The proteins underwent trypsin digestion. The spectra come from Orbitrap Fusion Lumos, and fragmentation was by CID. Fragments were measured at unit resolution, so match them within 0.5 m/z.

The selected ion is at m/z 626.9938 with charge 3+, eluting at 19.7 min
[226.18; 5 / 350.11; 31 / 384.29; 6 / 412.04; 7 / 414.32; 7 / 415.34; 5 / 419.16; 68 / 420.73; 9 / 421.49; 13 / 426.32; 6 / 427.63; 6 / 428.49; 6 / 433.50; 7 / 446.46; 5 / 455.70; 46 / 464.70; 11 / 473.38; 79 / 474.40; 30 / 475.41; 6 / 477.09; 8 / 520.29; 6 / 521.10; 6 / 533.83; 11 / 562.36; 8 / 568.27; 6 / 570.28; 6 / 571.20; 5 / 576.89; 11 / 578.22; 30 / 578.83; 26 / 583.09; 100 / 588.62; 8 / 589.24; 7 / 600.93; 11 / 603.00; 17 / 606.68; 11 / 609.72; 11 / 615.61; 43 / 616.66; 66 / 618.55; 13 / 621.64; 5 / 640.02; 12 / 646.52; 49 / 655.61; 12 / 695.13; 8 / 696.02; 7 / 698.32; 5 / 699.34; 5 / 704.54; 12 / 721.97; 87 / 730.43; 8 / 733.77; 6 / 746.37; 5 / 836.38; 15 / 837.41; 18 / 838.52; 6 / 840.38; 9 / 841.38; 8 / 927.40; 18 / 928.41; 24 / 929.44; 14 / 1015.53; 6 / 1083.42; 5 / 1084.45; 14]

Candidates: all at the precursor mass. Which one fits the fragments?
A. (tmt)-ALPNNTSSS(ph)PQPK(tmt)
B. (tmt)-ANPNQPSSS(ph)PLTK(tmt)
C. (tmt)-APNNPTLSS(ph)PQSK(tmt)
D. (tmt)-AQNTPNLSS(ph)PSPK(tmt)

A.

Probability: 90%
Not ruled out: (tmt)-ALPNNTSS(ph)SPQPK(tmt), 10%
Ions assigned, taking the likeliest candidate: y4^2 350.11 | y5-H3PO4^2 384.29 | b2 414.32 | b6^2 420.73 | b7^2 464.70 | y2 473.38 | y2 isotope 474.40 | y6^2 477.09 | y7^2 520.29 | y9-H3PO4^2 578.83 | b10^2 640.02 | y4 698.32 | b6 840.38 | b7 927.40 | b9-H3PO4 1083.42